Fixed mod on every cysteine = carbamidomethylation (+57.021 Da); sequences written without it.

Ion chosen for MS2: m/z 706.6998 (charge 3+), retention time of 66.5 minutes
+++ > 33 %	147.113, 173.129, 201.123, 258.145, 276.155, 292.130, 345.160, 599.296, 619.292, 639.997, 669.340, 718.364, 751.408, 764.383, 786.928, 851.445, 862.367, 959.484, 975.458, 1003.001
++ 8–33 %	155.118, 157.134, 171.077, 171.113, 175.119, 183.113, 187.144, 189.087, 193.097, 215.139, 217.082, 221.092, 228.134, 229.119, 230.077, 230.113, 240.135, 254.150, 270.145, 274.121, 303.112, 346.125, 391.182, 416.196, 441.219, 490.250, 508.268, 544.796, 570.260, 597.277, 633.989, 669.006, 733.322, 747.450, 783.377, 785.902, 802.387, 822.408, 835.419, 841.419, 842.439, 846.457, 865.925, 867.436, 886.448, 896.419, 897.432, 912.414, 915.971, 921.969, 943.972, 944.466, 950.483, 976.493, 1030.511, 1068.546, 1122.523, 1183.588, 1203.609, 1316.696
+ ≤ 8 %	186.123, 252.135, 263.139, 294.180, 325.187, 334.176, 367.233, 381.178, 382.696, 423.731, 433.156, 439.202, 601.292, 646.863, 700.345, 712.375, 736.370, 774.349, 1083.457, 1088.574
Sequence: LSSEEAGKLDIEKVEVDEK
How sure: high, 99%
PTMs: none
Elemental formula: C90H152N22O36
Monoisotopic mass: 2117.0740 Da
Bond coverage: 16 of 18
From protein: Transaldolase (NEMVEDRAFT_v1g177058, A7RF51)
Position in protein: 264-282
Species: Nematostella vectensis
Measured neutral mass: 2117.078 Da
Order taken from the database: G7-K8, I11-E12
Fragment matches: 147.113: y1, 276.155: y2, 391.182: y3, 490.250: y4, 619.292: y5, 718.364: y6, 846.457: y7, 423.731: y7^2, 1088.574: y9, 544.796: y9^2, 1203.609: y10, 1316.696: y11, 751.408: y13^2, 786.928: y14^2, 851.445: y15^2, 915.971: y16^2, 959.484: y17^2, 639.997: y17^3, 1003.001: y18^2, 669.006: y18^3, 201.123: b2, 802.387: b8, 1030.511: b10, 921.969: b17^2, 258.145: y2-H2O, 700.345: y6-H2O, 842.439: y15-H2O^2, 950.483: y17-H2O^2, 183.113: b2-H2O, 270.145: b3-H2O, 173.129: a2, 186.123: internal-GK, 189.087: internal-SE-CO, 217.082: internal-SE, 229.119: internal-LD, 346.125: internal-SEE, 433.156: internal-SSEE, 669.340: y18^3+i

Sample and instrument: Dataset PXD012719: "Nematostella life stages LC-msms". Sampled organism(s): Nematostella vectensis. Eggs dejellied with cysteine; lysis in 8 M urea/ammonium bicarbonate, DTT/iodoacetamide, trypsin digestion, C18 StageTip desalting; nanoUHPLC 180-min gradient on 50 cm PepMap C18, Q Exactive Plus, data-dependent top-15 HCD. Digestion protease: trypsin. Fragmentation method: HCD.